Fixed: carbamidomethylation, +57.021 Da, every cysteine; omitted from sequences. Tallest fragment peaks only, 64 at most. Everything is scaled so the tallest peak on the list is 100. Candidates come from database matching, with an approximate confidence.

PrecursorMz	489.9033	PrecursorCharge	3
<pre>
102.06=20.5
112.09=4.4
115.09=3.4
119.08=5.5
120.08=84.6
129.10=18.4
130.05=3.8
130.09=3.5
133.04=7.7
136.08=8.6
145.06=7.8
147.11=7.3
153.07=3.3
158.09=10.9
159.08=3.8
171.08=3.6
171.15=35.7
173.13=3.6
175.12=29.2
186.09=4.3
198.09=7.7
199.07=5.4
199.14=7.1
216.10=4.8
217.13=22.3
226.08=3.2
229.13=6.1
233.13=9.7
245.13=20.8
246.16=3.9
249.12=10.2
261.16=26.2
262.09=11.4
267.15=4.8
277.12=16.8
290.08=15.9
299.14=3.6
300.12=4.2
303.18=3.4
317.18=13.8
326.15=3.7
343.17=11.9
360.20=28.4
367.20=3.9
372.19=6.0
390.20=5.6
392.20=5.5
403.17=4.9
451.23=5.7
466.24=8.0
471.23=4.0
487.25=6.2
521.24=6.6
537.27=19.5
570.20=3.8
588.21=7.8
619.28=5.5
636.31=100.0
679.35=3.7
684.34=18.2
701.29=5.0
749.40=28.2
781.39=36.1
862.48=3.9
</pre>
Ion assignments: 175.12 = y1, 246.16 = y2, 360.20 = y3, 636.31 = y5, 749.40 = y6, 862.48 = y7, 145.06 = b2, 216.10 = b3, 158.09 = y1-NH3, 229.13 = y2-NH3, 343.17 = y3-NH3, 471.23 = y4-H2O, 619.28 = y5-NH3, 198.09 = b3-H2O, 299.14 = b4-H2O, 588.21 = b6-H2O, 701.29 = b7-H2O, 159.08 = int(SA), 186.09 = int(NA), 249.12 = int(FE-CO), 262.09 = int(TC), 277.12 = int(FE), 290.08 = int(CE), 403.17 = int(CEL), 102.06 = immonium E, 112.09 = immonium R-NH3, 120.08 = immonium F, 133.04 = immonium C(cam)
Top hit: GSATCELIFENAR (0.99)
Mods: only the fixed ones; Molecular formula: C61H98N18O22S; Calculated mass: 1466.6824 Da; Intensity explained: 56%; Cleavages seen: 8 of 12; From protein: Cyclohex-1-ene-1-carbonyl-CoA dehydrogenase (bcd, A0A0B7GY05); Position in protein: 208-220; Neutral mass: 1466.688 Da; Order taken from the database: G1-S2, T4-E6, F9-E10
Likely also present: VVPFFENK, 2+, precursor 490.27. Ions: 147.11 = y1, 199.14 = b2, 261.16 = y2, 390.20 = y3, 537.27 = y4, 684.34 = y5, 781.39 = y6

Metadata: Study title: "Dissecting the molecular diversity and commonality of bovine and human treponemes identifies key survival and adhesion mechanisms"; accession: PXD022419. Sample details: material: cell pellet. Enzyme used for proteolysis: trypsin. What were the spectra measured on? Q Exactive.